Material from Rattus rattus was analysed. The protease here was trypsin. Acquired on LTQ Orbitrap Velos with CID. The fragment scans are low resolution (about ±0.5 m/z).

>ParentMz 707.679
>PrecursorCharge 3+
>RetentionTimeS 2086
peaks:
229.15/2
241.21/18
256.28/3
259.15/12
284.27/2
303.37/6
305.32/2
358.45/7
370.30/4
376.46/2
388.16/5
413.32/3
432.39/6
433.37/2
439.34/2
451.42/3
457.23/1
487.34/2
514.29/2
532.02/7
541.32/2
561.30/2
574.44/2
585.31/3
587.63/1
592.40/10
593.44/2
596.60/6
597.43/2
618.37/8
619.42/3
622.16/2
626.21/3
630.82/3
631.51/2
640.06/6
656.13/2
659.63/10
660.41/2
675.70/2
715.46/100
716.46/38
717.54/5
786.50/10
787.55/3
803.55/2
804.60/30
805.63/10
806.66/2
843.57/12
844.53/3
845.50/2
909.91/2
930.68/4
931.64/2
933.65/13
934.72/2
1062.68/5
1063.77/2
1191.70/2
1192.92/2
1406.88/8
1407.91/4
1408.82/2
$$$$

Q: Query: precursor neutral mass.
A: (m/z − 1.00728) × 3 = 2120.015 Da.

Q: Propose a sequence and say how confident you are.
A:
* [iTRAQ8plex]-ATDIVEEESGAPGEEQR, probability 0.99

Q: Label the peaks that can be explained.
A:
- 303.37: y2
- 358.45: y6++
- 413.32: y8-H2O++
- 432.39: y3
- 433.37: y3 M+1
- 592.40: b3
- 593.44: b3 M+1
- 596.60: b8++
- 618.37: y5
- 619.42: y5 M+1
- 640.06: b9++
- 659.63: y12++ or b10-H2O++
- 715.46: y6
- 716.46: y6 M+1
- 786.50: y7
- 787.55: y7 M+1
- 804.60: b5
- 805.63: b5 M+1
- 843.57: y8
- 844.53: y8 M+1
- 930.68: y9
- 931.64: y9 M+1
- 933.65: b6
- 934.72: b6 M+1
- 1062.68: b7
- 1063.77: b7 M+1
- 1191.70: b8
- 1406.88: b11
- 1407.91: b11 M+1

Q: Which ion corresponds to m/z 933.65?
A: The m/z 933.65 peak is b6, meaning the first 6 residues (ATDIVE), charge 1+.